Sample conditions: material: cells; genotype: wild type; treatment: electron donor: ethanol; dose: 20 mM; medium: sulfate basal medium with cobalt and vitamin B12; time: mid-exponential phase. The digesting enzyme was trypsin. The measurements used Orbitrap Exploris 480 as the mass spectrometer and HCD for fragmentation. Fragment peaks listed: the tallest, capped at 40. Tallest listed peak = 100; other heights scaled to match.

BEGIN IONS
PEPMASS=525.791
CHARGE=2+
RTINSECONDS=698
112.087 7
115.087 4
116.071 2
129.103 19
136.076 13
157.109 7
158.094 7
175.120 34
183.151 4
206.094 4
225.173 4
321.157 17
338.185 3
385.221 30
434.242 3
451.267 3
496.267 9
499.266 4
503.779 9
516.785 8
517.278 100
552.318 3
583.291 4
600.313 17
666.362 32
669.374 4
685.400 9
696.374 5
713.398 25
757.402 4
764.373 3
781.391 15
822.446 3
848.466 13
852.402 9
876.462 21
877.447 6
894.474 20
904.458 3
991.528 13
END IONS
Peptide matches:
1. RLDNTIYR (0.99)
Mods: none | Formula: C45H75N15O14 | Calculated monoisotopic mass: 1049.5618 Da | Intensity explained: 81% | Cleavages seen: 7 of 7 | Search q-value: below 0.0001
Annotation: imm(R-NH3) at 112.087; imm(Y) at 136.076; y1-H2O at 157.109; y1-NH3 at 158.094; y1 at 175.120; y2-NH3 at 321.157; y2 at 338.185; b3 at 385.221; y3-NH3 at 434.242; y3 at 451.267; b4 at 499.266; precursor-H2O 2+ at 516.785; precursor-NH3 2+ at 517.278; y4 at 552.318; b5-NH3 at 583.291; b5 at 600.313; y5 at 666.362; a6 at 685.400; b6-NH3 at 696.374; b6 at 713.398; y6 at 781.391; a7 at 848.466; b7 at 876.462; y7-NH3 at 877.447; y7 at 894.474